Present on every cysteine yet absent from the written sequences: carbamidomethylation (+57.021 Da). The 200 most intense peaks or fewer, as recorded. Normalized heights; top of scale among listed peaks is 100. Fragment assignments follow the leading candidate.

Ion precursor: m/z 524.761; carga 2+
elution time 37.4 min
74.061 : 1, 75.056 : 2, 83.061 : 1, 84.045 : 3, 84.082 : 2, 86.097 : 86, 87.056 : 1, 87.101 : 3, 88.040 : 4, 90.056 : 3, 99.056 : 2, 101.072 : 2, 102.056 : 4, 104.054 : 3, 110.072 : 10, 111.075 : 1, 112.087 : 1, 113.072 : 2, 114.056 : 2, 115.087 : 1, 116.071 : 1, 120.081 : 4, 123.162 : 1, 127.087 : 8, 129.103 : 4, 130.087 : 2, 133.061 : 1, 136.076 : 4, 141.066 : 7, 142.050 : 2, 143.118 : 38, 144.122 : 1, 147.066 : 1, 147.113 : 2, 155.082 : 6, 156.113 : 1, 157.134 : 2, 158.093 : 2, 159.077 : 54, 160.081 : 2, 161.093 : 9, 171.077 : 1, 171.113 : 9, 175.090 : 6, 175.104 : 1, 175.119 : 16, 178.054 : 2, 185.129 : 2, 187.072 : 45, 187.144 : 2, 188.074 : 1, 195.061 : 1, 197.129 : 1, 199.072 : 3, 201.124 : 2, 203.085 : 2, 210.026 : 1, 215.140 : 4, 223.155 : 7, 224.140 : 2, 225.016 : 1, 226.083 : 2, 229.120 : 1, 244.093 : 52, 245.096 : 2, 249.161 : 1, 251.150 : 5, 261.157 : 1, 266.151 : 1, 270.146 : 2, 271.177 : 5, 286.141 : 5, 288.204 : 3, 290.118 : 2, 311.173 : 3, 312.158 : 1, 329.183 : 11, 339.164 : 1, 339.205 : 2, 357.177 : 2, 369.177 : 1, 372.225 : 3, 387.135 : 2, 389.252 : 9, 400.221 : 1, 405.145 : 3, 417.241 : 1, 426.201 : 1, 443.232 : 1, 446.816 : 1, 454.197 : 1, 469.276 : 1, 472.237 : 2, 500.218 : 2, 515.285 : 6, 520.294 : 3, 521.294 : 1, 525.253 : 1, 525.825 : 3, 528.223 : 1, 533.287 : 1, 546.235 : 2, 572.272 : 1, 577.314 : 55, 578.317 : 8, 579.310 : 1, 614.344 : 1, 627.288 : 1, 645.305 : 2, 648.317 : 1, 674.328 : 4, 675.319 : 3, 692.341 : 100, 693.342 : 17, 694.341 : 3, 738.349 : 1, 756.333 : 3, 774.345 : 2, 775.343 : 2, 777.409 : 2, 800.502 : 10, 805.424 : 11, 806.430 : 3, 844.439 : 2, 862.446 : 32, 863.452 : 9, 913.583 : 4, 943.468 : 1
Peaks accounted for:
175.119: y1 +R
288.204: y2 +L
389.252: y3 +T
520.294: y4 +M
577.314: y5 +G
692.341: y6 +D
805.424: y7 +I
862.446: y8 +G
187.072: b2 +DA
244.093: b3 +G
357.177: b4 +I
158.093: y1-NH3
271.177: y2-NH3
372.225: y3-NH3
674.328: y6-H2O
675.319: y6-NH3
844.439: y8-H2O
226.083: b3-H2O
339.164: b4-H2O
454.197: b5-H2O
88.040: a1
159.077: a2
329.183: a4
143.118: int. GI-CO
171.113: int. GI
187.144: int. TL-CO
197.129: int. TL-H2O
201.124: int. ID-CO
215.140: int. TL
229.120: int. ID
286.141: int. GID
290.118: int. GMT
405.145: int. DGMT
74.061: Imm-T
86.097: Imm-L/I
104.054: Imm-M
112.087: Imm-R-NH3
87.101: Imm-L/I+i
144.122: int. GI-CO+i
160.081: a2+i
188.074: b2+i
245.096: b3+i
521.294: y4+i
578.317: y5+i
693.342: y6+i
694.341: y6+2i
806.430: y7+i
863.452: y8+i
ID: DAGIDGMTLR
Reliability: 90%
Also possible: none found
Modifications: none; Chemical formula: C42H73N13O16S; Monoisotopic mass: 1047.5019 Da; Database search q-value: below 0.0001; Protein: S-formylglutathione hydrolase (FUG_LOCUS103881, A0A4E9D4X9); Protein's organism: Gibberella zeae; Measured neutral mass: 1047.507 Da; Residues the ladder does not order: D1-A2

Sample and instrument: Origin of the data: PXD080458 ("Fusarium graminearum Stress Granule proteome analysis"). Taxon: Fusarium graminearum. Sample details: extract: stress granule-enriched fraction. Digestion of the proteins employed trypsin. Data were collected on Q Exactive.